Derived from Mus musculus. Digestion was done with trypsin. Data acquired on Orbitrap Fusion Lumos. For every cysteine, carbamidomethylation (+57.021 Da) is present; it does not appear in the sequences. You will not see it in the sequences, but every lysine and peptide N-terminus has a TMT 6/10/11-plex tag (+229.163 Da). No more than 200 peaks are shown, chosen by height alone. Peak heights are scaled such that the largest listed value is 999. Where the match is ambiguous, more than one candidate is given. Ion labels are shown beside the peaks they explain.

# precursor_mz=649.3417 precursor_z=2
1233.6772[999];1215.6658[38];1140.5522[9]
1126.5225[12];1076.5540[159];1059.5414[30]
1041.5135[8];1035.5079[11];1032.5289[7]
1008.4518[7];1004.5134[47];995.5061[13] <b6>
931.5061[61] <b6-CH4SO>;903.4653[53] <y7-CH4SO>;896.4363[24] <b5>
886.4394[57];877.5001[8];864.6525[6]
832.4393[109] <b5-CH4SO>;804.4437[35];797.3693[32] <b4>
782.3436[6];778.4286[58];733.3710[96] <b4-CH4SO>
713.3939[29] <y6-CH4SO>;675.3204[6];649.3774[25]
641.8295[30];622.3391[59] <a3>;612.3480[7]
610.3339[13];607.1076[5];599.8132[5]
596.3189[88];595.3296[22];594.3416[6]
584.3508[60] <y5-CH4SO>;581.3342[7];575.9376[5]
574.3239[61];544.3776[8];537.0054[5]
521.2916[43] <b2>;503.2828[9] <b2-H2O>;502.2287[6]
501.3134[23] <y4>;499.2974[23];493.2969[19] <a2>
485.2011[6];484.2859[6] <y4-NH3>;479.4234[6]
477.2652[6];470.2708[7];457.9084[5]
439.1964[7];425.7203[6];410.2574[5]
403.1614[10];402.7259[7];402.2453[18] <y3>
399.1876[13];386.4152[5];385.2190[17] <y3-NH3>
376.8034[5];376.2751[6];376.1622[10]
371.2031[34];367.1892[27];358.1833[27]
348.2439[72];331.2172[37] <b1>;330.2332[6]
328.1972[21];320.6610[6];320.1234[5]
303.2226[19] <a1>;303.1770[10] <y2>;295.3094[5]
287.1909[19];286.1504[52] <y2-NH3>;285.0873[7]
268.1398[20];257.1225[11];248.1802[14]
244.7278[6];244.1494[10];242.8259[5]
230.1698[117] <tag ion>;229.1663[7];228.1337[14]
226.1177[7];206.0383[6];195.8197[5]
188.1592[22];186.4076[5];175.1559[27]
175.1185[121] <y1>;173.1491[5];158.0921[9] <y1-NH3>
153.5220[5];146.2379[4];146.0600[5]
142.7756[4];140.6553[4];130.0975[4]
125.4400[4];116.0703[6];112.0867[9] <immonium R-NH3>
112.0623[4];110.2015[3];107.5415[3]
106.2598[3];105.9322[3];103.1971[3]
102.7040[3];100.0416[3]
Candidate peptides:
1. TW[+3.9949]EM[+15.9949]VVQR (high)
Chemical formula: C53[13C]4H93N14[15N]O17S; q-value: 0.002